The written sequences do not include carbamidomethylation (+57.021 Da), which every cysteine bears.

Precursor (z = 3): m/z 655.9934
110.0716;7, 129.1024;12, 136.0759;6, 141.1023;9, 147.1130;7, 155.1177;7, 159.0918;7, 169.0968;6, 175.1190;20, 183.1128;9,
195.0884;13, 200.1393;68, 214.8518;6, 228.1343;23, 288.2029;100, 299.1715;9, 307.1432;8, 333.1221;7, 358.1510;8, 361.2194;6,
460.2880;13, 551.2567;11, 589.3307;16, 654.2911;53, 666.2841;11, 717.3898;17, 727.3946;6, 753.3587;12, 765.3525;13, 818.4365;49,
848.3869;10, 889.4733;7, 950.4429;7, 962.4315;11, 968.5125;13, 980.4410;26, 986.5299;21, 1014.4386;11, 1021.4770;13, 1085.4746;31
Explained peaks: {"y1 +R": 175.1190, "y3 +VS": 361.2194, "y4 +V": 460.2880, "y5 +E": 589.3307, "y6 +Q": 717.3898, "y7 +T": 818.4365, "y8 +A": 889.4733, "y9 +P": 986.5299, "b5": 551.2567, "b6 +D": 666.2841, "b7 +V": 765.3525, "b9 +TN": 980.4410, "y9-H2O": 968.5125, "b8-H2O": 848.3869, "b9-H2O": 962.4315, "immonium H": 110.0716}
Match: ANEHVDVTNPATQEVVSR (99%)
Modified residues: none
Calculated monoisotopic mass: 1964.9552 Da
Explained intensity: 36%
Bond coverage: 11 of 17
Protein match: methylmalonate-semialdehyde dehydrogenase (CoA acylating) (LOC100822363, I1H2X6)
Stretches of unproven order: A1-V5, T8-N9, V16-S17

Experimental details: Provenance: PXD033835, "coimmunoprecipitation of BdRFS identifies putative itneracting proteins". The biological material was derived from Brachypodium distachyon. The protease here was trypsin. These spectra were measured on Q Exactive HF. These are deconvoluted peaks, so an ion of higher charge, the precursor included, can appear at its 1+ m/z.